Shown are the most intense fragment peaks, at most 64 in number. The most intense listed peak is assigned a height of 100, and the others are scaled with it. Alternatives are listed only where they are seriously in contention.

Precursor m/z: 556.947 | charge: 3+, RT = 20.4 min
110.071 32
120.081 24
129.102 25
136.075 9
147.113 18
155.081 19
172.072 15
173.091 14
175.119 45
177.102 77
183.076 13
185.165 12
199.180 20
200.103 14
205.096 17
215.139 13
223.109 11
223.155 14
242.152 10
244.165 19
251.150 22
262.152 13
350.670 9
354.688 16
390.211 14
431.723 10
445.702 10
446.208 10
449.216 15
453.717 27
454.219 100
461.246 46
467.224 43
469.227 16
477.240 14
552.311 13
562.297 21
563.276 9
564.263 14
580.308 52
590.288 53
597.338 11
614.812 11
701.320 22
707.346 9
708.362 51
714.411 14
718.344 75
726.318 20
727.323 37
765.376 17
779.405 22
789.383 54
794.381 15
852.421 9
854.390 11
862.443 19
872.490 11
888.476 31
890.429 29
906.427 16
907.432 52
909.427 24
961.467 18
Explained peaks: 175.119: y1+ +R, 262.152: y2+ +S, 390.211: y3+ +Q, 461.246: y4+ +A, 590.288: y5+ +E, 718.344: y6+ +Q, 789.383: y7+ +A, 890.429: y8+ +T, 961.467: y9+ +A, 251.150: b2+ +HL, 467.224: b4+ +DT, 580.308: b5+ +L, 708.362: b6+ +Q, 354.688: b6++, 779.405: b7+ +A, 701.320: y6-NH3+, 350.670: y6-H2O++, 449.216: b4-H2O+, 562.297: b5-H2O+, 862.443: b8-H2O+, 431.723: b8-H2O++, 223.155: a2+, 552.311: a5+, 155.081: AT-H2O internal, 173.091: AT internal, 200.103: QA internal, 215.139: TL internal, 110.071: imm. H
Suggested sequence: HLDTLQATAQEAQSR (confidence 0.99)
Theoretical neutral mass: 1667.8227 Da | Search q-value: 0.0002 | Taxon: Bos taurus | Measured neutral mass: 1667.819 Da | Order taken from the database: H1-L2, D3-T4

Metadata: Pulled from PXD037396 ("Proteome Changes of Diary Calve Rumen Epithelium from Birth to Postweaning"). Derived from Bos taurus. The sample: strain: Holstein; material: rumen epithelium. Digestion: trypsin. Instrument = Q Exactive HF; fragmentation = HCD.